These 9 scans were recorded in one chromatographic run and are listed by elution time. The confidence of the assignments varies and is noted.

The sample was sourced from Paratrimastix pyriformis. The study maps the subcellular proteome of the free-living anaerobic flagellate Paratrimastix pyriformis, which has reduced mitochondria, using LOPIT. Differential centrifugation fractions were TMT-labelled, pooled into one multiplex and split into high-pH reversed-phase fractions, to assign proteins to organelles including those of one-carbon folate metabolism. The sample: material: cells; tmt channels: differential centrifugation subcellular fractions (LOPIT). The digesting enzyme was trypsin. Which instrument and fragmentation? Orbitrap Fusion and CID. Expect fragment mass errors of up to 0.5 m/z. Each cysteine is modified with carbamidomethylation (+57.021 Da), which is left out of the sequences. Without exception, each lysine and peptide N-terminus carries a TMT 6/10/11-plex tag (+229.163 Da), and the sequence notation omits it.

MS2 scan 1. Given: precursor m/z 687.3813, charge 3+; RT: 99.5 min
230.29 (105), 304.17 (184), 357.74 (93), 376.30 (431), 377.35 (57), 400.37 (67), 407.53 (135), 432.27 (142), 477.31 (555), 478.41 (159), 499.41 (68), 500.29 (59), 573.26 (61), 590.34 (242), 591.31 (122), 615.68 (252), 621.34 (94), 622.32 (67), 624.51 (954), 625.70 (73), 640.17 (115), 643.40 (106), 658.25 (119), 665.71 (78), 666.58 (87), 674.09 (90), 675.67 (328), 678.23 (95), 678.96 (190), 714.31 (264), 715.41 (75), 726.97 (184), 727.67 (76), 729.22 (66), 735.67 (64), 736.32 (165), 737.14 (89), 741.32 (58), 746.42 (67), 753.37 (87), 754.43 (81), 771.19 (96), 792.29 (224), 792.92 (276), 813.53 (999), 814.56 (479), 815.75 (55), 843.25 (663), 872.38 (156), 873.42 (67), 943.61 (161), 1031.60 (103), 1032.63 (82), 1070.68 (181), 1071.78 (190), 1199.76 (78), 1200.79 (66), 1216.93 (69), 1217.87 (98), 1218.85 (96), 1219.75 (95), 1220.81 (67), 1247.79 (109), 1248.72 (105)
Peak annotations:
376.30: y(1) +K
477.31: y(2) +T
432.27: y(6)^2+
624.51: y(10)^2+
674.09: y(11)^2+ +V
643.40: b(4)
714.31: b(5) +A
357.74: b(5)^2+
813.53: b(6) +V
843.25: b(15)^2+
726.97: b(13)-18^2+
230.29: b(2)^2+ or y(2)-18^2+
590.34: y(3) or b(10)-18^2+
792.29: b(14)^2+ or y(14)-18^2+
377.35: y(1) isotope
478.41: y(2) isotope
715.41: b(5) isotope
814.56: b(6) isotope
Best candidate: TQLAAVPGDDDSALTK (prob. 0.90)
Formula: C83[13C]8H152N20[15N]2O31; Calculated monoisotopic mass: 2059.1203 Da; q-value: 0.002; Cleavage: one end was not made by the enzyme

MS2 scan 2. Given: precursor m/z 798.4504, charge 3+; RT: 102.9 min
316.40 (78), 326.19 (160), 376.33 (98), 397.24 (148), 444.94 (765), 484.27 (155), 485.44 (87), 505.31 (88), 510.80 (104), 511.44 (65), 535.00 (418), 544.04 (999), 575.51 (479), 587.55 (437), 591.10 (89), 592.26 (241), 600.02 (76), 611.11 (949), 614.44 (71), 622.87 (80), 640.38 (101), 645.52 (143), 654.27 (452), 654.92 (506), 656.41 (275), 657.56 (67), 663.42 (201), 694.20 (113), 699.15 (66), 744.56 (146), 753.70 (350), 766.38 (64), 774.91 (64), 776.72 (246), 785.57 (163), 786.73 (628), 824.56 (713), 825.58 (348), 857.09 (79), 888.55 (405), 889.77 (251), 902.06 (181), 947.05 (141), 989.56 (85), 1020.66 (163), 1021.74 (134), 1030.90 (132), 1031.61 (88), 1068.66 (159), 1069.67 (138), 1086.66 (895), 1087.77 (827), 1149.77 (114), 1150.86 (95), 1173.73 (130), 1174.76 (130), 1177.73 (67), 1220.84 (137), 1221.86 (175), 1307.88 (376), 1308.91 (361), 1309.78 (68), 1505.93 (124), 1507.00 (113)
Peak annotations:
376.33: y(1) +K
505.31: y(2) +E
592.26: y(3) +S
663.42: y(4) +A
888.55: y(6) +PQ
444.94: y(6)^2+
989.56: y(7) +T
1086.66: y(8) +P
544.04: y(8)^2+
1173.73: y(9) +S
587.55: y(9)^2+
622.87: y(10)^2+ +A
785.57: y(13)^2+ +PVE
656.41: b(4)
824.56: b(6) +PA
1020.66: b(8) +PV
1149.77: b(9) +E
575.51: b(9)^2+
1220.84: b(10) +A
611.11: b(10)^2+
1307.88: b(11) +S
654.27: b(11)^2+
1505.93: b(13) +PT
753.70: b(13)^2+
1068.66: y(8)-18
694.20: b(12)-18^2+
744.56: b(13)-18^2+
857.09: b(15)-18^2+
645.52: b(11)-18^2+ or y(4)-18
657.56: b(4) isotope
825.58: b(6) isotope
1021.74: b(8) isotope
1150.86: b(9) isotope
1308.91: b(11) isotope
1507.00: b(13) isotope
Best candidate: LIAQ[Deamidated]PAPVEASPTPQASEK (prob. 0.95)
Formula: C101[13C]8H179N23[15N]2O34; Calculated monoisotopic mass: 2392.3255 Da; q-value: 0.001

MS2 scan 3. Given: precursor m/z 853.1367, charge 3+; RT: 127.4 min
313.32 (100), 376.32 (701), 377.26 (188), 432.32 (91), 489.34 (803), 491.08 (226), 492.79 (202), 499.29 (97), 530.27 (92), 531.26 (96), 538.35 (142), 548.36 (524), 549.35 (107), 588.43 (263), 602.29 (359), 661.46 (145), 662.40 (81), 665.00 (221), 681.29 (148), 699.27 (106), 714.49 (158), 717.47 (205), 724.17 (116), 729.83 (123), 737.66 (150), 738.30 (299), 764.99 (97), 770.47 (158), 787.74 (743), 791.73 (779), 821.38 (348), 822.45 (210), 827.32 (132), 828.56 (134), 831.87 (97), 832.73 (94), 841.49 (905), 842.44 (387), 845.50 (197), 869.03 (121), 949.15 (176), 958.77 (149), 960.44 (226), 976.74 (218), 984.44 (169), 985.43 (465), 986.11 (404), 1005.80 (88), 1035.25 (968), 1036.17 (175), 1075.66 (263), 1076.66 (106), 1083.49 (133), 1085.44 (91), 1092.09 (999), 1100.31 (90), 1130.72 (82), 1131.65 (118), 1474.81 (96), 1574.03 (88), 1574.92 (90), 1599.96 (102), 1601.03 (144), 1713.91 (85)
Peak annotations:
376.32: y(1) +K
489.34: y(2) +L
588.43: y(3) +V
717.47: y(4) +E
845.50: y(5) +Q
1130.72: y(8) +TAL
531.26: b(3) +TEA
602.29: b(4) +A
699.27: b(5) +P
770.47: b(6) +A
841.49: b(7) +A
1085.44: b(9) +PM[Oxidation]
665.00: b(11)^2+ +NE
714.49: b(12)^2+ +V
764.99: b(13)^2+ +T
985.43: b(17)^2+
1035.25: b(18)^2+ +V
828.56: y(5)-17
681.29: b(5)-18
791.73: b(14)-18^2+
432.32: a(2)
377.26: y(1) isotope
842.44: b(7) isotope
Best candidate: TEAAPAAPM[Oxidation]NEVTALQEVLK (prob. 0.99)
Formula: C106[13C]8H191N25[15N]2O36S; Calculated monoisotopic mass: 2556.3875 Da; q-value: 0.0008; Cleavage: one end was not made by the enzyme

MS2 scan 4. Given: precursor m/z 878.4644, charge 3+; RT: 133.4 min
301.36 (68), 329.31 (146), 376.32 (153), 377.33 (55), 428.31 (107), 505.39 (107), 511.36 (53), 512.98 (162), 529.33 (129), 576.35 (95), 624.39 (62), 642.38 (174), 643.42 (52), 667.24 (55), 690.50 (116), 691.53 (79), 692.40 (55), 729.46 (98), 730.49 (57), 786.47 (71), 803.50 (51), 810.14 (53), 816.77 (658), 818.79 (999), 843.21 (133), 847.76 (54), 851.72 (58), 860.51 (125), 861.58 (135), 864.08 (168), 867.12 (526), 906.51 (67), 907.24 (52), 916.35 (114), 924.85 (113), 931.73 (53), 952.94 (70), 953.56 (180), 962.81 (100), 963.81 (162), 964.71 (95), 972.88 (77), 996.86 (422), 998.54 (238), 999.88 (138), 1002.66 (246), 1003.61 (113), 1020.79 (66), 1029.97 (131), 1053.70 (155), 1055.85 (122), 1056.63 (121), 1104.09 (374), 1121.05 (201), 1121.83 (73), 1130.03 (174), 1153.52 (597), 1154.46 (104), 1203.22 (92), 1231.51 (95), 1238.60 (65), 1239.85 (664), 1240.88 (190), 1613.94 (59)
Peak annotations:
376.32: y(1) +K
505.39: y(2) +E
576.35: y(3) +A
690.50: y(4) +N
803.50: y(5) +L
860.51: y(6) +G
931.73: y(7) +A
1002.66: y(8) +A
818.79: y(13)^2+
924.85: y(15)^2+ +PD
952.94: y(16)^2+ +G
996.86: y(17)^2+ +S
1153.52: y(20)^2+ +VTI
329.31: b(1) +V
428.31: b(2) +V
529.33: b(3) +T
642.38: b(4) +I
729.46: b(5) +S
998.54: b(8) +GPD
816.77: b(13)^2+
916.35: b(16)^2+ +AAG
972.88: b(17)^2+ +L
1029.97: b(18)^2+ +N
1130.03: b(20)^2+ +AE
867.12: y(14)-18^2+
511.36: b(3)-18
624.39: b(4)-18
1613.94: b(13)-18
843.21: b(14)-18^2+
907.24: b(16)-18^2+
1020.79: b(18)-18^2+
301.36: a(1)
1055.85: b(9) or b(19)-18^2+
377.33: y(1) isotope
643.42: b(4) isotope
730.49: b(5) isotope
1003.61: y(8) isotope
Best candidate: VVTISGPDGYIYDAAGLNAEK with a sodium ion in place of a proton (+21.982 Da) (unlocalised) (prob. 0.90)

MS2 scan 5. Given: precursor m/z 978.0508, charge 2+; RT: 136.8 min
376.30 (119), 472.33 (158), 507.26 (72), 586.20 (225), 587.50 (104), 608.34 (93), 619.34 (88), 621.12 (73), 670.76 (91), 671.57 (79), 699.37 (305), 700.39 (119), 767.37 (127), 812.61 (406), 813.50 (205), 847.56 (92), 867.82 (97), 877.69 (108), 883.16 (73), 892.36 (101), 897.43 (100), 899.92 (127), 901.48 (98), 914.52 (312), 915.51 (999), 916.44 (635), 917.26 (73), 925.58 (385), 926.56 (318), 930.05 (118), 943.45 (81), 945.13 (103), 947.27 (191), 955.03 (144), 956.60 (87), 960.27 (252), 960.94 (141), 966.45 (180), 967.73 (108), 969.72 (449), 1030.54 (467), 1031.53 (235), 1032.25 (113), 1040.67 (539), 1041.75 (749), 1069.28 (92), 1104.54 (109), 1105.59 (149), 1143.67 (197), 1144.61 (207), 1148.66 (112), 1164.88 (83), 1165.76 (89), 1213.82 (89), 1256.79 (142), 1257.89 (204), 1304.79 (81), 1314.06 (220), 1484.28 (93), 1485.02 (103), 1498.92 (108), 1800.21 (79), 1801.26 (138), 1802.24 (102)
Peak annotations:
376.30: y(1) +K
507.26: y(2) +M
608.34: y(3) +T
915.51: y(6) +GSY
1030.54: y(7) +N[Deamidated]
1143.67: y(8) +L
1256.79: y(9) +L
472.33: b(2) +LE
699.37: b(4) +NI
812.61: b(5) +L
925.58: b(6) +L
1040.67: b(7) +N[Deamidated]
700.39: b(4) isotope
813.50: b(5) isotope
916.44: y(6) isotope
1031.53: y(7) isotope
Best candidate: LENILLN[Deamidated]GSYTMK (prob. 0.99)
Formula: C82[13C]8H149N17[15N]2O26S; Calculated monoisotopic mass: 1954.0851 Da; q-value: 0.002

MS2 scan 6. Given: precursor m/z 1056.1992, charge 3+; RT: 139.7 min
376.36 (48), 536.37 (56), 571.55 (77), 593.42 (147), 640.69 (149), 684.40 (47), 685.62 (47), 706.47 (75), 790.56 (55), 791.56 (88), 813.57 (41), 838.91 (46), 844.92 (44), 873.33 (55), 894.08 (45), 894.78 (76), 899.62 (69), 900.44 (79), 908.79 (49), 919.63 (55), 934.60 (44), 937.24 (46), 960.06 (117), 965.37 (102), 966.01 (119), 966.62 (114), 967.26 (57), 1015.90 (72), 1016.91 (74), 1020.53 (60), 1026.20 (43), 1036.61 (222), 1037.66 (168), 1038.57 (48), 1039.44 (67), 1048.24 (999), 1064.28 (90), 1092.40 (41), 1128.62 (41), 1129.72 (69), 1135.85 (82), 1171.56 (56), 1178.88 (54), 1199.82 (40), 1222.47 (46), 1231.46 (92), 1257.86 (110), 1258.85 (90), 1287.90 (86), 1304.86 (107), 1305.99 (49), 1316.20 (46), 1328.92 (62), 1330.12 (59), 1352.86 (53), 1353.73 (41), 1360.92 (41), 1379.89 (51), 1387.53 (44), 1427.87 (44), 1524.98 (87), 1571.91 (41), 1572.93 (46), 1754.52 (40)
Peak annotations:
376.36: y(1) +K
536.37: y(2) +C
593.42: y(3) +G
706.47: y(4) +L
965.37: y(7) +GAM
1036.61: y(8) +A
1135.85: y(9) +V
919.63: y(17)^2+
899.62: b(6)
1128.62: b(8) +TQ
1257.86: b(9) +E
1328.92: b(10) +A
1571.91: b(13) +GDA
894.78: b(15)^2+ +DT
1129.72: b(21)^2+
1037.66: y(8) isotope
1258.85: b(9) isotope
1572.93: b(13) isotope
Best candidate: TVINEITQEAGDADTN[Deamidated]GAVAGAMLGCK picked at isotope +1 (prob. 0.85) / anything else (prob. 0.15)
Formula: C126[13C]8H223N33[15N]2O48S2; Calculated monoisotopic mass: 3164.5735 Da

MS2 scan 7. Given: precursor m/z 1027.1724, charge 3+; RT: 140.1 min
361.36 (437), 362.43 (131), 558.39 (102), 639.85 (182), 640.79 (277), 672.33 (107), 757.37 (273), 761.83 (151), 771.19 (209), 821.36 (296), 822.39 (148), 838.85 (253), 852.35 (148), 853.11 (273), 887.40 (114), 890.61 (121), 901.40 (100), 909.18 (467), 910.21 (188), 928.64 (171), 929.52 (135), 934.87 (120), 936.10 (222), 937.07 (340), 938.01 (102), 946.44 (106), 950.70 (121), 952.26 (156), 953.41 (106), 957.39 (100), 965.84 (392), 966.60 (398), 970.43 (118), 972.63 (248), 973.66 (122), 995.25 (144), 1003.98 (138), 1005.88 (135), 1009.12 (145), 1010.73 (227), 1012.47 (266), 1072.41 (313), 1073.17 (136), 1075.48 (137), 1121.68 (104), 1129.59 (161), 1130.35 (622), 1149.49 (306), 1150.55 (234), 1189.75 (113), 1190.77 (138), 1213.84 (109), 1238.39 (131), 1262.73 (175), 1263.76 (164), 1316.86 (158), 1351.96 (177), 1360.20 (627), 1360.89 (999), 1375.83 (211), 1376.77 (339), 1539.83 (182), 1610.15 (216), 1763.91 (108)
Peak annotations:
361.36: y(2) +WR
821.36: y(6)
1376.77: y(11)
1539.83: y(12) +Y
838.85: y(13)^2+ +H
1763.91: y(14) +S
946.44: y(15)^2+ +Q
558.39: b(4)
928.64: b(8)
1075.48: b(9) +F
1316.86: b(11) +LQ
771.19: b(13)^2+ +SH
852.35: b(14)^2+ +Y
909.18: b(15)^2+ +L
965.84: b(16)^2+ +I
1072.41: b(18)^2+ +N[Deamidated]V
1130.35: b(19)^2+ +D
1238.39: b(21)^2+ +SE
1360.20: b(23)^2+ +ED
362.43: y(2) isotope
822.39: y(6) isotope
Best candidate: GAAEIEAGFLQSHYLIN[Deamidated]VDSEEDWR (prob. 0.60) / anything else (prob. 0.40)

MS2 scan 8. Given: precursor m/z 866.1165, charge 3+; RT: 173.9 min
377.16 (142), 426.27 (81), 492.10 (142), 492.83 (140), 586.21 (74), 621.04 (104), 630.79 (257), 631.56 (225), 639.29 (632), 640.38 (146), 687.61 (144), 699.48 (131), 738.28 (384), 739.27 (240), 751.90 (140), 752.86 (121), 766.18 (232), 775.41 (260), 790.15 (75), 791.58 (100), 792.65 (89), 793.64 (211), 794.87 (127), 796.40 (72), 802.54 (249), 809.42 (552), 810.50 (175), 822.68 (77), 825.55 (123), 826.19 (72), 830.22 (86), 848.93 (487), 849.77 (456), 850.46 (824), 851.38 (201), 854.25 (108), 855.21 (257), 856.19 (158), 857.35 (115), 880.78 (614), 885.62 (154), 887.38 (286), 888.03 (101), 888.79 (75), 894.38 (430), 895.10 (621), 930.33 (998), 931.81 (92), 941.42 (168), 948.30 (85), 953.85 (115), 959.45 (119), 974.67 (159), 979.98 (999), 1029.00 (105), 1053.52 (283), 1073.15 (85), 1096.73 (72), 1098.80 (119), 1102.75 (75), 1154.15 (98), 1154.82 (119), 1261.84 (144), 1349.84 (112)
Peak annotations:
377.16: y(3) +SDR
492.10: y(4) +D
639.29: y(5) +F
738.28: y(6) +V
809.42: y(7) +A
880.78: y(8) +A
887.38: b(7)
687.61: b(11)^2+
751.90: b(12)^2+ +E
802.54: b(13)^2+ +T
894.38: b(15)^2+ +LA
930.33: b(16)^2+ +A
979.98: b(17)^2+ +V
1053.52: b(18)^2+ +F
1154.15: b(20)^2+ +DS
793.64: b(13)-18^2+
885.62: b(15)-18^2+
640.38: y(5) isotope
739.27: y(6) isotope
810.50: y(7) isotope
Best candidate: Q[Deamidated]VTAAGEPLYLETLAAVFDSDR (prob. 0.85) / anything else (prob. 0.15)
Formula: C113[13C]4H183N26[15N]O39; Calculated monoisotopic mass: 2595.3271 Da; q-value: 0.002

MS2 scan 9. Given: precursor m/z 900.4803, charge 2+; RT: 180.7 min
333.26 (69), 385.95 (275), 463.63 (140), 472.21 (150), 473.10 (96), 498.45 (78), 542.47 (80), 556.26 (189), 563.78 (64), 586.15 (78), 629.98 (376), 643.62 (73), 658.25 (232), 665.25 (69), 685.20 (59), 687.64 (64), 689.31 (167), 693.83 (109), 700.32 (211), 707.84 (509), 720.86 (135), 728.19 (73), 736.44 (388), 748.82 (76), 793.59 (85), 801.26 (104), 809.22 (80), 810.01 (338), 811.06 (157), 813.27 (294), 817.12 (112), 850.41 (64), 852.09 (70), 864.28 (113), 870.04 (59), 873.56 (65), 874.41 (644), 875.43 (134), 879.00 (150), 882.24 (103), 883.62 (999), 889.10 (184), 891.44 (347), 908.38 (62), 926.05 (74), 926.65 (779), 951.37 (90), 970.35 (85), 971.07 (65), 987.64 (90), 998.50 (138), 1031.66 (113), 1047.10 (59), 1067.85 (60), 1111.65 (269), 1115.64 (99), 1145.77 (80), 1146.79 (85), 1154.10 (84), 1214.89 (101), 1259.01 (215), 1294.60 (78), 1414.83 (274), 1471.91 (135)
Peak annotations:
385.95: y(3) +GFY
542.47: y(5) +GV
689.31: y(6) +F
874.41: y(8) +GQ
987.64: y(9) +I
586.15: b(4)
700.32: b(5) +N
813.27: b(6) +L
926.65: b(7) +I
1111.65: b(9) +GQ
1414.83: b(12) +FGV
1471.91: b(13) +G
908.38: b(7)-18
891.44: precursor-18^2+
875.43: y(8) isotope
Best candidate: GADLNLIGQFGVGFY (prob. 0.99)
Formula: C82[13C]4H127N18[15N]O23; Calculated monoisotopic mass: 1798.9457 Da; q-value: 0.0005; Cleavage: one end was not made by the enzyme